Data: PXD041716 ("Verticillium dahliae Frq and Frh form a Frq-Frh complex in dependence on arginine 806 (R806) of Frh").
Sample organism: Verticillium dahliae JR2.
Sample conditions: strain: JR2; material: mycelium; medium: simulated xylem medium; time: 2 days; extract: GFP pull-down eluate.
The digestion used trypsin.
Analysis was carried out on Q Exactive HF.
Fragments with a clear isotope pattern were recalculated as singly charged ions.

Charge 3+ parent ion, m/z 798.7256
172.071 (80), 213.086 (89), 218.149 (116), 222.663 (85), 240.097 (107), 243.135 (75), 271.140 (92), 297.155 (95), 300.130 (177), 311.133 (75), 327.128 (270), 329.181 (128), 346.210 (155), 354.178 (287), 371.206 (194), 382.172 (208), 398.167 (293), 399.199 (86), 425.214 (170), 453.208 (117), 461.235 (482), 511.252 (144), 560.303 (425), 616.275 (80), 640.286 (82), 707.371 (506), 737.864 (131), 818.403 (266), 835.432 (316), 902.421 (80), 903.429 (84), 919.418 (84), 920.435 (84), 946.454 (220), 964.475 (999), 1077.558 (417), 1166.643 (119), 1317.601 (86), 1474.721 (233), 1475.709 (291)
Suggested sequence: GANGVAYSSLPDNAIEQFVDQAK
Confidence in the match: 99%
Calculated monoisotopic mass: 2393.1499 Da
Mass error: +2.1 ppm
Share of listed intensity explained: 81%
Backbone bonds with an ion: 11 of 22
Order not fixed by the main ion series: G1-G4, A6-L10, P11-A14, A22-K23
Peak identities: 172.071 int NG | 213.086 int PD | 218.149 y_2 | 243.135 int IE | 271.140 int NGV | 300.130 b_4 | 327.128 int PDN | 329.181 y_3-NH3 | 346.210 y_3 | 371.206 a_5 | 382.172 b_5-NH3 | 398.167 int PDNA | 399.199 b_5 | 453.208 b_6-NH3 | 461.235 y_4 | 511.252 int PDNAI | 560.303 y_5 | 616.275 b_7-NH3 | 707.371 y_6 | 737.864 y_13++ | 818.403 y_7-NH3 | 835.432 y_7 | 903.429 b_10-NH3 | 946.454 y_8-H2O | 964.475 y_8 | 1077.558 y_9 | 1317.601 b_14 | 1474.721 y_13